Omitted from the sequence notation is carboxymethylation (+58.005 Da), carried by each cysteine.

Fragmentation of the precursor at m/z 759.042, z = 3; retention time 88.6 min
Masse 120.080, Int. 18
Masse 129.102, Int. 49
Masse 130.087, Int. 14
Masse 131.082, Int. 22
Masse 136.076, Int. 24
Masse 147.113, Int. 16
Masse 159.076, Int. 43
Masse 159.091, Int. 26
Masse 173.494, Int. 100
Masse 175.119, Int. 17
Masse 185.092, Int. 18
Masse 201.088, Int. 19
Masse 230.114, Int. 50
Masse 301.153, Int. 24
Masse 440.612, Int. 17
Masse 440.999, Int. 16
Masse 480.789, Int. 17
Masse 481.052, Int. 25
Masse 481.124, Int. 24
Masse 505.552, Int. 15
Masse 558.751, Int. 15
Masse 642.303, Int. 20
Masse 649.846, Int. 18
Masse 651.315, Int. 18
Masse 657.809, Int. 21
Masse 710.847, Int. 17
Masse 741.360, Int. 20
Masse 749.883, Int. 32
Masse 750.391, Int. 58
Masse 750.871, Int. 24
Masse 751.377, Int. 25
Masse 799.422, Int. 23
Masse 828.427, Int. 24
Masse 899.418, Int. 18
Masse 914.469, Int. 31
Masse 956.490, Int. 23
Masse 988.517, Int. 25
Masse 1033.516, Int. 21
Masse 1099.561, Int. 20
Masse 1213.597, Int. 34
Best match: SAAAETFVWVNNASAHSQSVAK (good, 90%)
Modifications: none; Theoretical neutral mass: 2274.1029 Da; Matched intensity: 46%; Bond coverage: 9 of 21; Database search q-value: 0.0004; Source protein: PH and SEC7 domain-containing protein 3 (PSD3, Q9NYI0); Precursor neutral mass: 2274.104 Da
Matched peaks: 147.113 y1, 914.469 y9, 1099.561 y11, 1213.597 y12, 749.883 y14^2, 799.422 y15^2, 159.076 b2, 230.114 b3, 301.153 b4, 129.102 y1-18, 130.087 y1-17, 741.360 y14-17^2, 131.082 a2, 120.080 imm(F), 159.091 imm(W), 750.391 y14^2 isotope

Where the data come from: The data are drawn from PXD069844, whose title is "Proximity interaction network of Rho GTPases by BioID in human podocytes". The sample analysed here came from Homo sapiens. Conditions of this sample: material: immortalized podocytes, streptavidin pulldown; treatment: BioID bait Cdc42; genotype: wild type. Digestion: trypsin. For these measurements the instrument was Orbitrap Fusion.